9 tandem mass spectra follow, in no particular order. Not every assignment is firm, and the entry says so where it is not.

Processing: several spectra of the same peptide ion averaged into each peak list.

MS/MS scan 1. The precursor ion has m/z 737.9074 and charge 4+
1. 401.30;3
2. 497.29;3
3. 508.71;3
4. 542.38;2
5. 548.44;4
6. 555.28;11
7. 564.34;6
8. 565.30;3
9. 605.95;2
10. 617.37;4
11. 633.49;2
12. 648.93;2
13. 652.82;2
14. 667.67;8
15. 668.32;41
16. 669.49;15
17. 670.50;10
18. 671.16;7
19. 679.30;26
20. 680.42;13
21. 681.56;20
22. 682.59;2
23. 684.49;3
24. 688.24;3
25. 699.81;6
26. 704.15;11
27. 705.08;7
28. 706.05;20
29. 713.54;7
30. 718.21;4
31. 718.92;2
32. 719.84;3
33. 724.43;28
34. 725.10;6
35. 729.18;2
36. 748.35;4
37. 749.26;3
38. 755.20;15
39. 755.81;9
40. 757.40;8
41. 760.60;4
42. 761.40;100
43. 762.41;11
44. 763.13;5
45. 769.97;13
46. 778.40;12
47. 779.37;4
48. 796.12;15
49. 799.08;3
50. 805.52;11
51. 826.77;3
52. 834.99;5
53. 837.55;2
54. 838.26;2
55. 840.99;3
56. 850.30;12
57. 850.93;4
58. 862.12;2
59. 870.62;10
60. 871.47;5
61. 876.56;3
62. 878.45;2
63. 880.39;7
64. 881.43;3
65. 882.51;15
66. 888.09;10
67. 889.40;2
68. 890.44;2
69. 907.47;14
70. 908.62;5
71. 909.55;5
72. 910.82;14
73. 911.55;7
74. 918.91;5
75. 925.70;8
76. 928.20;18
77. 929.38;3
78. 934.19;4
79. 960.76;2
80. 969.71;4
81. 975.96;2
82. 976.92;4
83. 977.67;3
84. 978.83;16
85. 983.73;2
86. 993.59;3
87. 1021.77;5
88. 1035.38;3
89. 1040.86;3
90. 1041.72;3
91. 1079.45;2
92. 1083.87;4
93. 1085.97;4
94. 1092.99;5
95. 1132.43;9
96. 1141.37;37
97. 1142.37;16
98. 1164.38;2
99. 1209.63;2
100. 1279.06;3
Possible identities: {"[iTRAQ8plex]-SYLPDLTDSELAK[iTRAQ8plex]EVDYLIR": "99%"}
Calculated mass: 2947.6004 Da
Explained intensity: 36%
Taxon: Arabidopsis thaliana
Peak identities: 401.30 y3 | 564.34 y4 | 679.30 y5 | 778.40 y6 | 907.47 y7 | 706.05 y9++ | 870.62 y12++ | 928.20 y13++ | 978.83 y14++ | 1141.37 y17++ | 555.28 b2 | 668.32 b3 | 880.39 b5 | 993.59 b6 | 1209.63 b8 | 769.97 b11++ | 805.52 b12++ | 889.40 y7-H2O | 890.44 y7-NH3 | 669.49 b3 M+1 | 680.42 y5 M+1 | 779.37 y6 M+1 | 881.43 b5 M+1 | 908.62 y7 M+1

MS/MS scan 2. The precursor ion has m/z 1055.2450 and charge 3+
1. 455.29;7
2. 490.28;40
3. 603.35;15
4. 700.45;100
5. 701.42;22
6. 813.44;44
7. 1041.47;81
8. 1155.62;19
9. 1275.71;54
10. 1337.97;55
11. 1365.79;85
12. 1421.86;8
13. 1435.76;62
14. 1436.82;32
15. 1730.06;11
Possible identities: {"[iTRAQ8plex]-NPAITPQTFPQTQAPIINNPLLWER": "90%"}
Calculated mass: 3162.7133 Da
Explained intensity: 73%
Peak identities: 490.28 y3 | 603.35 y4 | 813.44 y6 | 1041.47 y8 | 1435.76 y12 | 700.45 b4 | 1337.97 b22++ | 455.29 y7-H2O++ | 1421.86 b23-H2O++ | 701.42 b4 M+1 | 1436.82 y12 M+1

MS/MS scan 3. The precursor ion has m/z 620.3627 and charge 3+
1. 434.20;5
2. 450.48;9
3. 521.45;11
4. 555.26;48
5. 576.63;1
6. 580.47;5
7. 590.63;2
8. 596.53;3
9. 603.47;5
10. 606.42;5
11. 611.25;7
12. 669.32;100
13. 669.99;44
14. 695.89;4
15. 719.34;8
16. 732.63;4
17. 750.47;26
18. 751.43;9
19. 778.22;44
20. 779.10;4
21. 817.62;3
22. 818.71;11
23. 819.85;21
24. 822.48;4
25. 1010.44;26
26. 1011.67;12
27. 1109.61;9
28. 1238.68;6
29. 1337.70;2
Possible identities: {"[iTRAQ8plex]-EATIQYVEVAK[iTRAQ8plex]": "99%"}
Calculated mass: 1858.0661 Da
Explained intensity: 58%
Peak identities: 750.47 y4 | 434.20 b1 | 606.42 b3 | 719.34 b4 | 1010.44 b6 | 1109.61 b7 | 555.26 b7++ | 1238.68 b8 | 1337.70 b9 | 669.32 b9++ | 603.47 y3-H2O | 695.89 b10-H2O++ | 751.43 y4 M+1

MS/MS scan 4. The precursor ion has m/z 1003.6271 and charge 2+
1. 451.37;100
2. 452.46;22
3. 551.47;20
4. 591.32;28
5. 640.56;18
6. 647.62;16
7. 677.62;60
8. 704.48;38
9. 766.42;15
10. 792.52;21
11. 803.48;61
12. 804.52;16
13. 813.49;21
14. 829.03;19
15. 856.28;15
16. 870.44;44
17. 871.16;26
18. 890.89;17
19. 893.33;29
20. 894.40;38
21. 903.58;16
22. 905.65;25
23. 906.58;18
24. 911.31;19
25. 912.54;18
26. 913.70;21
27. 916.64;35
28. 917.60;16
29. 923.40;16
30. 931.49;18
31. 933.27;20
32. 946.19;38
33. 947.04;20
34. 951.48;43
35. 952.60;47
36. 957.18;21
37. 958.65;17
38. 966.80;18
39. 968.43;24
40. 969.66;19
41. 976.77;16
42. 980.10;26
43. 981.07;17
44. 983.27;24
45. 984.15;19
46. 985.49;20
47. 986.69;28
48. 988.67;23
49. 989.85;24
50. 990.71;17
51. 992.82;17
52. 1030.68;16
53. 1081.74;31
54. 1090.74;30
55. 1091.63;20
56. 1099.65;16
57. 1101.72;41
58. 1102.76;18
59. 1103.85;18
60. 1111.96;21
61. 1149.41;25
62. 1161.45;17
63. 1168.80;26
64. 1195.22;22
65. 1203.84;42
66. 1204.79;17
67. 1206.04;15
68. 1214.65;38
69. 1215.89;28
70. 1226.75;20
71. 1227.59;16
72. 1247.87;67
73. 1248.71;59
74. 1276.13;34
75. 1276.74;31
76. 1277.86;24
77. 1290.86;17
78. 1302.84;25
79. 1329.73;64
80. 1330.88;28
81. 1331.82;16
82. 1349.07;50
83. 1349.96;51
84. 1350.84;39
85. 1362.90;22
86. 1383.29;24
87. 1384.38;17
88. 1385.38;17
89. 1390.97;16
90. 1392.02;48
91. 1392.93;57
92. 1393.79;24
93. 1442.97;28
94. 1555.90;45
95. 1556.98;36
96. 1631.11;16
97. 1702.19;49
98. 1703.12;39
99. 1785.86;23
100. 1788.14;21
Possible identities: {"[iTRAQ8plex]-ASQLVLNAIDILK[iTRAQ8plex]": "50%", "[iTRAQ8plex]-ASQLVLNAIDLLK[iTRAQ8plex]": "50%"}
Peak identities for the first candidate: 451.37 y1 | 677.62 y3 | 792.52 y4 | 905.65 y5 | 976.77 y6 | 1090.74 y7 | 1203.84 y8 | 1302.84 y9 | 1631.11 y12 | 591.32 b3 | 704.48 b4 | 803.48 b5 | 916.64 b6 | 1030.68 b7 | 1101.72 b8 | 1214.65 b9 | 1329.73 b10 | 1442.97 b11 | 1555.90 b12 | 958.65 y6-H2O | 452.46 y1 M+1 | 804.52 b5 M+1 | 906.58 y5 M+1 | 917.60 b6 M+1 | 1091.63 y7 M+1 | 1102.76 b8 M+1 | 1204.79 y8 M+1 | 1330.88 b10 M+1 | 1556.98 b12 M+1

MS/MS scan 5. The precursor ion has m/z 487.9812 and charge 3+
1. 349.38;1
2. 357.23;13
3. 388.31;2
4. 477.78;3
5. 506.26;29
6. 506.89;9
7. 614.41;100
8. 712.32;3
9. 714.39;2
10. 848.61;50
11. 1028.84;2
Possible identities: {"[iTRAQ8plex]-LFLAVYK[iTRAQ8plex]": "85%"}
Calculated mass: 1460.9216 Da
Explained intensity: 90%
Peak identities: 614.41 y2 | 357.23 y3++ | 848.61 b5 | 506.26 b6++

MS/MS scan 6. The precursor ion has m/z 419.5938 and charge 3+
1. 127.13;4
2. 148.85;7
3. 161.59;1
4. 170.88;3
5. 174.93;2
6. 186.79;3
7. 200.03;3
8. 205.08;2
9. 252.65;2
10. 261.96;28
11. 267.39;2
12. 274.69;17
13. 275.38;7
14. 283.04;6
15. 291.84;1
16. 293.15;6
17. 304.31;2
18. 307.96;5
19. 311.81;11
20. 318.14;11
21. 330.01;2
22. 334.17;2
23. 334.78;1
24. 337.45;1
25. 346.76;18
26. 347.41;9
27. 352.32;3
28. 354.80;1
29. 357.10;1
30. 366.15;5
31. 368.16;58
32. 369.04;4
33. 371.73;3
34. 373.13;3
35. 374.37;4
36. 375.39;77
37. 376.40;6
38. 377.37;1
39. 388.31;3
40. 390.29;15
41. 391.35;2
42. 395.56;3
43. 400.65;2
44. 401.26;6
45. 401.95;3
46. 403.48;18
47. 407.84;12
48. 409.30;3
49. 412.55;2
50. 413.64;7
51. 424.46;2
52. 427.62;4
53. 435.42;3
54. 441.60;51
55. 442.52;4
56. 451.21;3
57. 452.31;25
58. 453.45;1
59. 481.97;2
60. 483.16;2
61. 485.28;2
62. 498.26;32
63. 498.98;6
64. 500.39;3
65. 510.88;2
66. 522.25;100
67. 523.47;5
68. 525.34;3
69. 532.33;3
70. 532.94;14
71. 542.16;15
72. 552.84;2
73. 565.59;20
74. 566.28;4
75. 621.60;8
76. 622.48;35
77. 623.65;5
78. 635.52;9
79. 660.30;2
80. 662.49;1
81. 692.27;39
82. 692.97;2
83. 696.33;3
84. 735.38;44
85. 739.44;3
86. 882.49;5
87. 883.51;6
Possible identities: {"[iTRAQ8plex]-FIGLFLSR": "99%"}
Calculated mass: 1255.7595 Da
Explained intensity: 72%
Taxon: Arabidopsis thaliana
Peak identities: 375.39 y3 | 522.25 y4 | 635.52 y5 | 318.14 y5++ | 692.27 y6 | 346.76 y6++ | 403.48 y7++ | 452.31 b1 | 565.59 b2 | 622.48 b3 | 311.81 b3++ | 735.38 b4 | 368.16 b4++ | 882.49 b5 | 441.60 b5++ | 498.26 b6++ | 542.16 b7++ | 532.94 b7-H2O++ | 261.96 y4++ or y2 | 376.40 y3 M+1 | 453.45 b1 M+1 | 623.65 b3 M+1

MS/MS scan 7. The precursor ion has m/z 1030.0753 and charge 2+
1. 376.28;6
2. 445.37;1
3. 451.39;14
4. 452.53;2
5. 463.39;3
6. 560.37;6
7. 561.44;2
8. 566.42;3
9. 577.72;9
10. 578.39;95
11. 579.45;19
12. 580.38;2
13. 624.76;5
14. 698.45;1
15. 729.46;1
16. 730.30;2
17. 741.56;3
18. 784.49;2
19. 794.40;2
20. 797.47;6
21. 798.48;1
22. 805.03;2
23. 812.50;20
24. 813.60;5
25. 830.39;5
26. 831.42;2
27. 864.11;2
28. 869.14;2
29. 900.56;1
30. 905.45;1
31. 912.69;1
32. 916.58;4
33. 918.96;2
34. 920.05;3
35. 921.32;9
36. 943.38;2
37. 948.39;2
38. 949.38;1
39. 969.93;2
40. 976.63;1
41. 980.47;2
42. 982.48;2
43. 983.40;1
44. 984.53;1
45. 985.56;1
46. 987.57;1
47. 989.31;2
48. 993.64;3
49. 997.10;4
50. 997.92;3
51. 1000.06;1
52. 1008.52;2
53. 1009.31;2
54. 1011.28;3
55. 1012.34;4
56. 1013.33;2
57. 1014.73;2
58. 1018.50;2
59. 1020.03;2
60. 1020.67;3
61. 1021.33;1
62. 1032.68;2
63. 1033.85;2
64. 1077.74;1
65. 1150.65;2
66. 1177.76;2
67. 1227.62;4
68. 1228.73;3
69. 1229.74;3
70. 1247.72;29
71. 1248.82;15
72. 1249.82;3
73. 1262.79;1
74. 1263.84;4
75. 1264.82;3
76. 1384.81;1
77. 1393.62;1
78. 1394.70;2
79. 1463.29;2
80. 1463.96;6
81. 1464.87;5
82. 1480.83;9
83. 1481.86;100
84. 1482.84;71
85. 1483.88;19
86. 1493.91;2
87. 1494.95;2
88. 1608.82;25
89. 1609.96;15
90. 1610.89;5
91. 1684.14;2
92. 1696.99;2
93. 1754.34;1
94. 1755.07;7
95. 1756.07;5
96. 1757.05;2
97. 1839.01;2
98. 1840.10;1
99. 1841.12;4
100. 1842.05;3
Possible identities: {"[iTRAQ8plex]-ASDPHPPAAVFVDK[iTRAQ8plex]": "99%"}
Calculated mass: 2058.1359 Da
Explained intensity: 64%
Taxon: Arabidopsis thaliana
Peak identities: 451.39 y1 | 566.42 y2 | 982.48 y6 | 1150.65 y8 | 1481.86 y11 | 741.56 y11++ | 376.28 b1 | 463.39 b2 | 578.39 b3 | 1394.70 b11 | 1493.91 b12 | 1608.82 b13 | 1463.96 y11-H2O | 560.37 b3-H2O | 812.50 b5 or y4 | 1247.72 y9 or b10 | 452.53 y1 M+1 | 561.44 b3-H2O M+1 | 579.45 b3 M+1 | 983.40 y6 M+1 | 1482.84 y11 M+1 | 1494.95 b12 M+1 | 1609.96 b13 M+1

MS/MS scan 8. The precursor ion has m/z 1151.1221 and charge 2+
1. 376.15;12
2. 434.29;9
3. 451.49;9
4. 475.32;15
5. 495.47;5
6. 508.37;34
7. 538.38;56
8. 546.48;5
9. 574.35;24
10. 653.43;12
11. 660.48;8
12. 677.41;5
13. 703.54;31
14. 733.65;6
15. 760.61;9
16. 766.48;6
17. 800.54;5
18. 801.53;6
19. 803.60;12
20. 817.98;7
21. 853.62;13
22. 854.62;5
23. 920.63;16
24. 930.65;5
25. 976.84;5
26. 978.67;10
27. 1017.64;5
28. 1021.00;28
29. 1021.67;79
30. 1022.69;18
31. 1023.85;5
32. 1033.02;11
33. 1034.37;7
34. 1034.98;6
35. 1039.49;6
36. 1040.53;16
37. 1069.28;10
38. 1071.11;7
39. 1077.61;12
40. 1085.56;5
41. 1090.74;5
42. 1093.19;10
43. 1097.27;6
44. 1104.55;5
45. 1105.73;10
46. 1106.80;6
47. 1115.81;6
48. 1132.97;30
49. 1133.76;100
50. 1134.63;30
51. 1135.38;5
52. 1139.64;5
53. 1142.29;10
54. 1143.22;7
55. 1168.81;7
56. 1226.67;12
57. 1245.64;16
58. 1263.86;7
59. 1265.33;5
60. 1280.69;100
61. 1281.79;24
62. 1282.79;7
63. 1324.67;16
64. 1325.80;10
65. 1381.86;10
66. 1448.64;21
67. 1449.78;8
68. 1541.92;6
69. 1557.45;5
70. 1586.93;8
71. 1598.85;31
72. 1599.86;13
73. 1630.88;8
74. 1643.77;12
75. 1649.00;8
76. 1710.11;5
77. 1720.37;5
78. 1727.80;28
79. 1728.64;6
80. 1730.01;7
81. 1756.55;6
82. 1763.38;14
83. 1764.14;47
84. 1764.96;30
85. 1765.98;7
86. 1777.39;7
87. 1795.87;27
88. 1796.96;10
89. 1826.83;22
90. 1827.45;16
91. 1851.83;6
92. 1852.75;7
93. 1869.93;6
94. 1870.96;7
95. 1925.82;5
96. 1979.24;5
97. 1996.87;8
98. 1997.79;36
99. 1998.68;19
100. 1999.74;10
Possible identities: {"[iTRAQ8plex]-AVVEGC[Carbamidomethyl]GGVFPASIDSK[iTRAQ8plex]": "99%"}
Calculated mass: 2300.2296 Da
Explained intensity: 60%
Peak identities: 451.49 y1 | 538.38 y2 | 653.43 y3 | 766.48 y4 | 853.62 y5 | 1021.67 y7 | 1168.81 y8 | 1324.67 y10 | 1381.86 y11 | 1541.92 y12 | 1598.85 y13 | 1727.80 y14 | 1826.83 y15 | 376.15 b1 | 475.32 b2 | 574.35 b3 | 703.54 b4 | 760.61 b5 | 920.63 b6 | 1034.37 b8 | 1133.76 b9 | 1280.69 b10 | 1448.64 b12 | 1649.00 b14 | 1764.14 b15 | 434.29 y1-NH3 | 1115.81 b9-H2O | 1630.88 b14-H2O | 546.48 a3 | 1142.29 precursor-H2O++ | 854.62 y5 M+1 | 1022.69 y7 M+1 | 1134.63 b9 M+1 | 1281.79 b10 M+1 | 1325.80 y10 M+1 | 1449.78 b12 M+1 | 1599.86 y13 M+1 | 1728.64 y14 M+1 | 1764.96 b15 M+1

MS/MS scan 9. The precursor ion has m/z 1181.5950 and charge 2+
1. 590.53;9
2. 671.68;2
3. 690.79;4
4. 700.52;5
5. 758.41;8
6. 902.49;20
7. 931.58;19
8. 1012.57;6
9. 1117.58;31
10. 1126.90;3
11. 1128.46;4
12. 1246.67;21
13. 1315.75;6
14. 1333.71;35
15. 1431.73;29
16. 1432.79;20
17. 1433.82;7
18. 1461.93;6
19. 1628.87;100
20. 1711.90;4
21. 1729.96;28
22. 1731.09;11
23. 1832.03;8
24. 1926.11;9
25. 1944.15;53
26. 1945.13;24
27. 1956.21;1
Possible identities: {"[iTRAQ8plex]-DLTTPVVSGASQGSGEYFSR": "60%"}
Peak identities: 758.41 y6 | 902.49 y8 | 1117.58 y10 | 1431.73 y14 | 931.58 b6 | 1711.90 y17-NH3 | 1926.11 a17 or y19-NH3 | 1432.79 y14 M+1

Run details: The origin of the sample is Arabidopsis thaliana. Note that fragmentation was by CID. Fragment masses are of low resolution, good to about 0.5 m/z.